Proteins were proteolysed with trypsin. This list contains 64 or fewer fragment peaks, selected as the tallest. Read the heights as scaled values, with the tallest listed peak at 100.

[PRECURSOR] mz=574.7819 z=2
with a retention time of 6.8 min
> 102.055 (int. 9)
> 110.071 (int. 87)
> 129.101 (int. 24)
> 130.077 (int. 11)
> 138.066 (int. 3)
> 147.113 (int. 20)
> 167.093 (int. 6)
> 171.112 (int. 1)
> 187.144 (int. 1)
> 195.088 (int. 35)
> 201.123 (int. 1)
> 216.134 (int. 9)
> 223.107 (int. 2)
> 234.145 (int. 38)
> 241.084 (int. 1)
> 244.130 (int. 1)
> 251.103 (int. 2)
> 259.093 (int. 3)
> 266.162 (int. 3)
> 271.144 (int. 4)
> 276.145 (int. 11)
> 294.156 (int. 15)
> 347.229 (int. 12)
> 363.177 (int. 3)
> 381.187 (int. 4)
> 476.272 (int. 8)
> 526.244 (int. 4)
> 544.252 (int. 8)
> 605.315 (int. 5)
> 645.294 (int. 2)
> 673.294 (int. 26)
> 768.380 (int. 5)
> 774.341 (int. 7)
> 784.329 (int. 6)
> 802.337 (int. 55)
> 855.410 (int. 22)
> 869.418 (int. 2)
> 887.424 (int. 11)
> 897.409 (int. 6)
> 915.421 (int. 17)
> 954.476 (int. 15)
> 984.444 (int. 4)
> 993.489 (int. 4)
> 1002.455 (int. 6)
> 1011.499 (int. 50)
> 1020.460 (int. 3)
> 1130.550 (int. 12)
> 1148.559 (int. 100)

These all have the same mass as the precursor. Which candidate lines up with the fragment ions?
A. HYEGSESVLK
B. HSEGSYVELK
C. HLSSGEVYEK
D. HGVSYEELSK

D = HGVSYEELSK.

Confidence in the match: near certain
Annotated peaks: 147.11 -> y1+ | 234.15 -> y2+ | 347.23 -> y3+ | 476.27 -> y4+ | 605.32 -> y5+ | 768.38 -> y6+ | 855.41 -> y7+ | 954.48 -> y8+ | 1011.50 -> y9+ | 195.09 -> b2+ | 294.16 -> b3+ | 381.19 -> b4+ | 544.25 -> b5+ | 673.29 -> b6+ | 802.34 -> b7+ | 915.42 -> b8+ | 1002.46 -> b9+ | 129.10 -> y1-H2O+ | 216.13 -> y2-H2O+ | 993.49 -> y9-H2O+ | 276.15 -> b3-H2O+ | 363.18 -> b4-H2O+ | 526.24 -> b5-H2O+ | 784.33 -> b7-H2O+ | 897.41 -> b8-H2O+ | 984.44 -> b9-H2O+ | 167.09 -> a2+ | 266.16 -> a3+ | 774.34 -> a7+ | 887.42 -> a8+ | 1148.56 -> precursor+ | 201.12 -> LS internal | 223.11 -> SY-CO internal | 241.08 -> EE-H2O internal | 244.13 -> GVS internal | 251.10 -> SY internal | 259.09 -> EE internal | 102.06 -> imm(E) | 110.07 -> imm(H)